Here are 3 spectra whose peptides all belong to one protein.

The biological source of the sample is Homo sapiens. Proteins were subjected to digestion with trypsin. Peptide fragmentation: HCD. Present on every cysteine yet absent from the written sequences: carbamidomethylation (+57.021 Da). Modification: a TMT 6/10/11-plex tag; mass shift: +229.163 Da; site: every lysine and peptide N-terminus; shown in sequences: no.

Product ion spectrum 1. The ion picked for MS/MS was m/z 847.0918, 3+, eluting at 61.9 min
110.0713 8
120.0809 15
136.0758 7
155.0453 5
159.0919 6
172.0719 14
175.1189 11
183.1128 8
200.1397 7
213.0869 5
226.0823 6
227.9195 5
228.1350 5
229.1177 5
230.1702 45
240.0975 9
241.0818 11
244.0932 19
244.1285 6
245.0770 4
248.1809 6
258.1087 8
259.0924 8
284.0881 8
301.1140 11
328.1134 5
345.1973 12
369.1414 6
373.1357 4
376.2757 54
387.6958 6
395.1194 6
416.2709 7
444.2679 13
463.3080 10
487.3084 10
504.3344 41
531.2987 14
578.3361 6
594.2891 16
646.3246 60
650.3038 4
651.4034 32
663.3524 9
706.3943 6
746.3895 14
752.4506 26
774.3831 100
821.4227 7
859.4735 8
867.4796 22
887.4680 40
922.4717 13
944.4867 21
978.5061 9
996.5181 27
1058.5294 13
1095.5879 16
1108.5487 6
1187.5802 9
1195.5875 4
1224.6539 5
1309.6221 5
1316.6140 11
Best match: DVSDQIGNEEQVEDTFQK
Certainty: 0.99
Alternatives: n/a
Fragment matches: 774.3831: b5, 646.3246: b4, 376.2757: y1, 230.1702: cleaved tag, 504.3344: y2, 887.4680: b6, 651.4034: y3, 996.5181: y6, 752.4506: y4, 867.4796: y5, 944.4867: b7, 244.0932: internal-DQ, 1095.5879: y7, 120.0809: Imm-F, 746.3895: a5, 531.2987: b3, 172.0719: internal-GN, 444.2679: b2, 1058.5294: b8, 345.1973: b1, 301.1140: internal-GNE, 241.0818: internal-EE-H2O, 1316.6140: b10, 487.3084: y2-NH3, 240.0975: internal-EQ-H2O, 978.5061: y6-H2O, 1187.5802: b9, 859.4735: a6, 259.0924: internal-EE, 258.1087: internal-EQ, 200.1397: internal-QV-CO, 416.2709: a2, 228.1350: internal-QV, 229.1177: internal-VE, 245.0770: internal-ED, 373.1357: internal-NEE

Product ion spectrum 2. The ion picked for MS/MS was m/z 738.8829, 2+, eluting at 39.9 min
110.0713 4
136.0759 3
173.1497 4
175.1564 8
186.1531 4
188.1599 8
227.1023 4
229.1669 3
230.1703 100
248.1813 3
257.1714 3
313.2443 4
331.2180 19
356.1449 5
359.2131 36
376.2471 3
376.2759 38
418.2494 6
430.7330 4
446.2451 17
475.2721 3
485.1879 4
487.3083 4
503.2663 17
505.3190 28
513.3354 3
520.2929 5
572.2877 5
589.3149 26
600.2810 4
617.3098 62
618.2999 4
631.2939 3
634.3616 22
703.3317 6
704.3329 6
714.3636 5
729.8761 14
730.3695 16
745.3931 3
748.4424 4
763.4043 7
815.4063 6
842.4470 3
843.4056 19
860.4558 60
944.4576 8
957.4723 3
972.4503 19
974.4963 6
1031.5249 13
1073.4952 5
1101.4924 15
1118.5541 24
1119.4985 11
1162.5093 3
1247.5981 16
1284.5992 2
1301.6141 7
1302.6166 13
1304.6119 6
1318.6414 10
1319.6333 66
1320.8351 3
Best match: ESGNPEEEK
Certainty: 0.99
Alternatives: n/a
Fragment matches: 230.1703: cleaved tag, 617.3098: b4, 860.4558: y5, 376.2759: y1, 359.2131: b1, 505.3190: y2, 589.3149: a4, 1118.5541: y8, 634.3616: y3, 843.4056: b6, 331.2180: a1, 972.4503: b7, 446.2451: b2, 503.2663: b3, 730.3695: precursor-NH3++, 1101.4924: b8, 729.8761: precursor-H2O++, 1031.5249: y7, 944.4576: a7, 763.4043: y4, 815.4063: a6, 974.4963: y6, 418.2494: a2, 1073.4952: a8, 356.1449: internal-PEE, 714.3636: b5, 487.3083: y2-H2O, 485.1879: internal-PEEE, 430.7330: y5++, 227.1023: internal-PE, 600.2810: b4-NH3, 957.4723: y6-NH3, 745.3931: y4-H2O, 475.2721: a3, 842.4470: y5-H2O

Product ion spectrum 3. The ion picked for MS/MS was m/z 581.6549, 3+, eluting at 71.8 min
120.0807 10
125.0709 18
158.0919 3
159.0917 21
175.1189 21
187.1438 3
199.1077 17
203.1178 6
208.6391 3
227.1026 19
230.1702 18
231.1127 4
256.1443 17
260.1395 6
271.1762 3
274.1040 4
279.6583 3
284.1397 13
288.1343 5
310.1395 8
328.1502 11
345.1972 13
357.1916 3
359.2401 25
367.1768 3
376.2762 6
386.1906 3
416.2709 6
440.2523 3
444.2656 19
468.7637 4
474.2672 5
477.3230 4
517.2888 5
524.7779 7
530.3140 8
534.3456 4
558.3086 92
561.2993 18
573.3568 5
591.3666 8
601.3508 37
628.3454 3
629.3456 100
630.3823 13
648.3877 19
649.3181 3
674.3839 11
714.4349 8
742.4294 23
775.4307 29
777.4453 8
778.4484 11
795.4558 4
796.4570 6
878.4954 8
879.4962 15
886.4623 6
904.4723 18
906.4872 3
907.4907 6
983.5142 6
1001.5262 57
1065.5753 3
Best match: DVNALPETLSDALR
Certainty: 0.99
Alternatives: n/a
Fragment matches: 629.3456: b4, 558.3086: b3, 1001.5262: y9, 601.3508: a4, 775.4307: y7, 359.2401: y3, 742.4294: b5, 175.1189: y1, 444.2656: b2, 227.1026: internal-PE, 904.4723: y8, 230.1702: cleaved tag, 561.2993: y5, 199.1077: internal-PE-CO, 345.1972: b1, 328.1502: internal-PET, 674.3839: y6, 530.3140: a3, 714.4349: a5, 310.1395: internal-PET-H2O, 886.4623: y8-H2O, 983.5142: y9-H2O, 416.2709: a2, 474.2672: y4, 274.1040: internal-SDA, 158.0919: y1-NH3, 271.1762: y2-NH3

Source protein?
Midasin (MDN1, Q9NU22).